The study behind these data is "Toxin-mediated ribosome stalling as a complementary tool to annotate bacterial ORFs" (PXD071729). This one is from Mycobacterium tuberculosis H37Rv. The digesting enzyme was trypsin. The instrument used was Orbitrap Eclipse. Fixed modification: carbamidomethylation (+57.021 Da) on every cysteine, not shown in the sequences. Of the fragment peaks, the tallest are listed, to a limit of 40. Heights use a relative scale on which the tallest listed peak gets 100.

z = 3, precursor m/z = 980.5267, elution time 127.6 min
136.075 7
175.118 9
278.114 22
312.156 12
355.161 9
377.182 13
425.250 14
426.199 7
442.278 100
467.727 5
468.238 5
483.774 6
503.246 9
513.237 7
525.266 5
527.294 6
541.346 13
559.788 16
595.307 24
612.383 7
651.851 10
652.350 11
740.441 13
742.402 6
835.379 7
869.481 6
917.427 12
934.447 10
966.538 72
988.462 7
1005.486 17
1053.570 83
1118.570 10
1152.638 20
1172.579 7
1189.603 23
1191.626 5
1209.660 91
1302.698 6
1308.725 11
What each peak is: 136.075 -> Y immonium, 175.118 -> y1, 278.114 -> b2, 355.161 -> internal PEQ, 377.182 -> b3, 425.250 -> y4-NH3, 426.199 -> internal PEQA, 442.278 -> y4, 483.774 -> y9^2, 525.266 -> internal PEQAV, 527.294 -> y10^2, 541.346 -> y5, 612.383 -> y6, 740.441 -> y7, 835.379 -> b7, 869.481 -> y8, 917.427 -> b8-NH3, 934.447 -> b8, 966.538 -> y9, 988.462 -> b9-NH3, 1005.486 -> b9, 1053.570 -> y10, 1118.570 -> b10, 1152.638 -> y11, 1172.579 -> b11-NH3, 1189.603 -> b11, 1209.660 -> y12, 1302.698 -> b12, 1308.725 -> y13
First choice: YNVANCLVALAILDTVGVSPEQAVPGLR 0.99
PTMs: only the fixed ones | Molecular formula: C130H215N35O40S | Theoretical neutral mass: 2938.5586 Da | Mass error: -0.1 ppm | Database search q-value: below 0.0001 | Source protein: UDP-N-acetylmuramoyl-L-alanyl-D-glutamate--2,6-diaminopimelate ligase (murE, P9WJL3) | Taxon: Mycobacterium tuberculosis | Neutral mass: 2938.558 Da